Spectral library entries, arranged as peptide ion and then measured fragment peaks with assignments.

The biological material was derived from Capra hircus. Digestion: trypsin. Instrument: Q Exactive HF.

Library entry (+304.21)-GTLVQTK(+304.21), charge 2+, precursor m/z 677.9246
101.0712; 9% <Imm-Q> | 110.0715; 12% | 130.0863; 9% | 139.0868; 13% | 141.0930; 20% | 141.1029; 14%
143.1082; 13% | 144.0971; 7% | 145.1001; 24% | 147.1088; 29% | 149.1161; 9% | 157.0968; 11%
159.1040; 16% | 163.1118; 16% | 165.1174; 7% | 175.1199; 7% | 186.1514; 5% | 188.1109; 6%
188.1495; 5% | 200.1803; 23% | 201.1827; 100% | 202.1806; 21% | 203.1833; 51% | 205.1900; 22%
215.1397; 5% | 218.1912; 11% | 219.1931; 51% | 220.1930; 13% | 221.1943; 22% | 223.2005; 11%
227.4148; 7% | 254.1502; 6% | 304.2102; 7% | 305.2102; 13% <whole tag> | 329.1808; 5% <internal-VQT> | 334.1808; 6%
361.2297; 24% | 362.2305; 30% <b1> | 392.2375; 4% | 418.2451; 7% | 419.2539; 7% | 433.2707; 4%
434.2826; 5% | 435.2841; 11% <a2> | 444.2738; 15% | 445.2711; 17% <b2-H2O> | 450.3101; 12% | 451.3143; 21% <y1>
461.2758; 7% | 462.2780; 27% | 463.2776; 38% <b2> | 504.3389; 5% | 529.3521; 4% | 532.3334; 11%
547.3622; 10% | 548.3678; 16% <a3> | 551.3605; 11% | 552.3637; 19% <y2> | 557.3502; 9% | 558.3526; 12% <b3-H2O>
574.3572; 9% | 575.3603; 41% | 576.3623; 62% <b3> | 588.3591; 5% | 646.4287; 6% | 647.4363; 10% <a4>
655.4141; 9% | 662.4033; 6% <y3-H2O> | 663.3932; 6% <y3-NH3> | 668.4138; 4% | 673.4309; 6% | 674.4286; 27%
675.4312; 39% <b4> | 680.4231; 11% <y3> | 778.4821; 5% | 779.5007; 4% <y4> | 800.3932; 5% | 802.4845; 15%
803.4878; 22% <b5> | 885.5219; 6% | 892.5826; 5% <y5> | 904.5414; 7% <b6> | 920.5793; 8% | 921.5616; 6%
998.4952; 6% | 1006.6135; 4% | 1030.6226; 5% | 1031.6207; 6% | 1032.6283; 10% | 1048.6748; 8%
1049.6395; 25% | 1050.6394; 39% | 1134.6611; 5% | 1136.6560; 8% | 1190.7317; 7% | 1192.7349; 5%
1195.7395; 4% | 1206.7257; 5% | 1207.7142; 4% | 1212.7504; 6%
P(correct): 99%

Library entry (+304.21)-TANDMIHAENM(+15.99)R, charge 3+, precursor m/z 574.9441
100.0869; 6% | 102.0554; 2% <Imm-E> | 104.0529; 29% <Imm-M> | 110.0713; 100% <Imm-H> | 112.0871; 4% <Imm-R-NH3> | 139.0866; 2%
141.0914; 5% | 141.1045; 2% | 145.1004; 7% | 147.1091; 8% | 149.1164; 2% | 153.1080; 5%
157.0968; 3% | 158.0927; 3% <y1-NH3> | 159.1043; 7% | 163.0968; 2% | 163.1113; 4% | 165.1181; 4%
166.0615; 4% | 173.0925; 3% | 175.1194; 14% <y1> | 181.1088; 5% <internal-HA-CO> | 186.0870; 2% <internal-AN> | 198.0885; 2%
201.1823; 8% | 203.1835; 7% | 205.1907; 4% | 209.1036; 14% <internal-HA> | 212.1034; 2% | 217.1382; 2%
219.1924; 5% | 221.1947; 5% | 223.1563; 2% <internal-IH-CO> | 223.2012; 2% | 230.0775; 5% <internal-ND> | 230.1463; 2%
234.1224; 2% | 241.1304; 2% | 244.0926; 2% <internal-EN> | 251.1507; 3% <internal-IH> | 258.1566; 2% <y2-CH4SO> | 262.1517; 2%
284.0887; 2% | 301.1149; 4% <internal-AND> | 305.2074; 6% | 315.1315; 2% <internal-AEN> | 320.1356; 4% <internal-HAE-H2O> | 323.2188; 2%
336.1696; 2% | 338.1472; 5% <internal-HAE> | 344.6789; 2% | 353.6858; 5% | 355.1727; 30% <y6-CH4SO^2+> | 362.2240; 4%
372.2001; 10% <y3-CH4SO> | 387.1718; 6% <y6^2+> | 388.2459; 10% | 392.2395; 2% | 402.1626; 3% | 406.2567; 13% <b1>
436.1981; 2% <y3> | 442.2700; 2% | 449.2983; 2% <a2> | 452.1903; 2% <internal-HAEN> | 459.2838; 3% <b2-H2O> | 477.2932; 11% <b2>
483.2279; 2% | 501.2428; 15% <y4-CH4SO> | 518.3193; 2% | 535.2297; 2% | 544.2788; 6% <b7^2+> | 545.2609; 2%
555.2546; 2% | 565.2422; 3% <y4> | 572.2786; 53% <y5-CH4SO> | 590.3463; 2% | 591.3387; 12% <b3> | 634.3824; 2%
636.2750; 10% <y5> | 674.2979; 2% | 682.3097; 4% | 688.3550; 4% <b4-H2O> | 689.3422; 3% <b4-NH3> | 692.3133; 6%
705.3686; 4% | 706.3630; 83% <b4> | 709.3380; 49% <y6-CH4SO> | 773.3297; 5% <y6> | 809.4112; 6% <a5> | 819.3912; 2% <b5-H2O>
822.4235; 11% <y7-CH4SO> | 832.4153; 2% | 837.4028; 27% <b5> | 899.4587; 3% | 922.4994; 2% <a6> | 950.4874; 10% <b6>
953.4681; 4% | 1068.5043; 2% | 1253.5837; 2% | 1354.6154; 2%
P(correct): 99%